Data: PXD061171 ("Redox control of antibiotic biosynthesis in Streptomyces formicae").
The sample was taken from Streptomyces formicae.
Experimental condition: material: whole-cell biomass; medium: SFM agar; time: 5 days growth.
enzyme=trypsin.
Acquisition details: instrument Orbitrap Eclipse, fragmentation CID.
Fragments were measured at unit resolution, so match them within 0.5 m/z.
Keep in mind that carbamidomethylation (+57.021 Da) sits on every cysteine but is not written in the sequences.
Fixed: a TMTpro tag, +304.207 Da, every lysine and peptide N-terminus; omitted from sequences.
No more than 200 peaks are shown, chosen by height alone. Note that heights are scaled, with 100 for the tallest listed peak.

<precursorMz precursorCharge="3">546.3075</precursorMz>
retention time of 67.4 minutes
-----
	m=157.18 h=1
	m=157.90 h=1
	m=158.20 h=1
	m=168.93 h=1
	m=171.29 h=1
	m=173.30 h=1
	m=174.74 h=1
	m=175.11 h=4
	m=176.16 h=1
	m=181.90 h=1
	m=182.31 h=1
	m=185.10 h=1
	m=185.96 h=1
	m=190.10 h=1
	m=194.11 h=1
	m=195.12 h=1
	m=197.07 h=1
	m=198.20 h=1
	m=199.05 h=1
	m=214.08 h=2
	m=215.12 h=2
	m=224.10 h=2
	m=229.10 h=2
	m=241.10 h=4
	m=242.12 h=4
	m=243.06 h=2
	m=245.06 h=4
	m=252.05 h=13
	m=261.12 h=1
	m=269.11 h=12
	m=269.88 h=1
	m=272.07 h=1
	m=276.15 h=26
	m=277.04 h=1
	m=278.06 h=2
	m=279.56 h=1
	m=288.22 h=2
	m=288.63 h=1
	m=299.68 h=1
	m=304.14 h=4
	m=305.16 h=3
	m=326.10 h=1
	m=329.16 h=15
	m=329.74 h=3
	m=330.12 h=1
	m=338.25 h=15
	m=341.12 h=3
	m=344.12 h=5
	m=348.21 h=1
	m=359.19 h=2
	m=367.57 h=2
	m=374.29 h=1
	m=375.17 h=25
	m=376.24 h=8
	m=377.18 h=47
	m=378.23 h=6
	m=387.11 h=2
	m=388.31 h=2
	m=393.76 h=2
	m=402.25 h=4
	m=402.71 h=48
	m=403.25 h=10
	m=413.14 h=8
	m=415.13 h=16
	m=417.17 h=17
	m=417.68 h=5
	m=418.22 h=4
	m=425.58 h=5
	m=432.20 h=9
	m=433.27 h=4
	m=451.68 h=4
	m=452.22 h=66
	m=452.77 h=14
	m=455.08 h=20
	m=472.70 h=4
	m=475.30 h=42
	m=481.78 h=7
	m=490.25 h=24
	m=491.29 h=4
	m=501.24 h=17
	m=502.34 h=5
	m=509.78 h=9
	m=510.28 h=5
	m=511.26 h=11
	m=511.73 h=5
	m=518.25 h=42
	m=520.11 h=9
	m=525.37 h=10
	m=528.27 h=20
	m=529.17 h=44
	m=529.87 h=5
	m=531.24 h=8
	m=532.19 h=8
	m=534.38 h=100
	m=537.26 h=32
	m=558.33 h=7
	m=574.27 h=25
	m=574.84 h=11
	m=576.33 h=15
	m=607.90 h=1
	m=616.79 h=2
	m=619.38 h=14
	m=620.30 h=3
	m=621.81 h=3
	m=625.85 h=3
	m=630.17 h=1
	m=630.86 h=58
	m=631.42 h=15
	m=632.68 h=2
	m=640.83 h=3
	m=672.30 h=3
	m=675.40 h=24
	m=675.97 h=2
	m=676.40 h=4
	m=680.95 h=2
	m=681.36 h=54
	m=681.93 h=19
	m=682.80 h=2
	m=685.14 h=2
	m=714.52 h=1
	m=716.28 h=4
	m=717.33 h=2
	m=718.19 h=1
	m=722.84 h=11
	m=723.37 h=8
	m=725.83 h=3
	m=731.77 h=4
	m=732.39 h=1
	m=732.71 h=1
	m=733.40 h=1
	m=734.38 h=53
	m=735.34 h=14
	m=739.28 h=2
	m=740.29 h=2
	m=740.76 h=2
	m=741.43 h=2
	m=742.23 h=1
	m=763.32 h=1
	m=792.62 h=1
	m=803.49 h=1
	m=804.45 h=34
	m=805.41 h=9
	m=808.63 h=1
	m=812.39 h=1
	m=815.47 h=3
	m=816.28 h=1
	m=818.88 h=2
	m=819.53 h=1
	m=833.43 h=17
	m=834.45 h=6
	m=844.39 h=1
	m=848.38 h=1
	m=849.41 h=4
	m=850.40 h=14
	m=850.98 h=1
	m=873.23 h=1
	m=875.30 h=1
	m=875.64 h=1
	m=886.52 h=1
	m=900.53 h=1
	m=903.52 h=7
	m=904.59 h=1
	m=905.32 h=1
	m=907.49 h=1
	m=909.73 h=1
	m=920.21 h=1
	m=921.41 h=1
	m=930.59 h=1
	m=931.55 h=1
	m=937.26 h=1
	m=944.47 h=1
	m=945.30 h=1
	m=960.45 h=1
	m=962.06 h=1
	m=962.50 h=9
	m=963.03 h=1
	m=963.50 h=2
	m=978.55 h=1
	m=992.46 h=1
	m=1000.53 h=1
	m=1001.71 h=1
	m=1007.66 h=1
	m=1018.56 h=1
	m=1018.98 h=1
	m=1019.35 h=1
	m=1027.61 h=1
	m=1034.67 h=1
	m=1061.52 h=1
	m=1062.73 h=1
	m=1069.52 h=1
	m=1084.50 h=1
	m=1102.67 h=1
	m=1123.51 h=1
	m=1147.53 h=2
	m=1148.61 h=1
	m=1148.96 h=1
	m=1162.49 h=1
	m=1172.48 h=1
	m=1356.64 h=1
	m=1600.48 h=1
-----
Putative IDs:
  AVTVEVDEITTR (very high, 99%)
Chemical formula: C64[13C]7H122N16[15N]2O25
Theoretical neutral mass: 1635.9004 Da
Mass error: +0.2 ppm
Bond coverage: 11 of 11
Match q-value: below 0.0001
Residues the ladder does not order: none
Ion assignments: 452.22 b6++; 630.86 b9++; 681.36 b10++; 734.38 y6; 402.71 b5++; 377.18 y3; 475.30 b2; 804.45 b5; 276.15 y2; 574.27 b8++; 490.25 y4; 675.40 b4; 417.17 y7++; 833.43 y7; 501.24 b7-H2O++ or b7-NH3++; 631.42 y11++; 576.33 b3; 338.25 b4++; 619.38 y5; 735.34 y6 13C; 722.84 b11-H2O++; 962.50 y8; 805.41 b5 13C; 509.78 b7++; 531.24 y9++; 481.78 y8++; 903.52 b6; 558.33 b3-H2O; 378.23 y3 13C; 834.45 y7 13C; 175.11 y1; 472.70 y8-H2O++; 491.29 y4 13C; 620.30 y5 13C; 621.81 b9-H2O++; 1147.53 b8; 904.59 b6 13C; 1148.61 b8 13C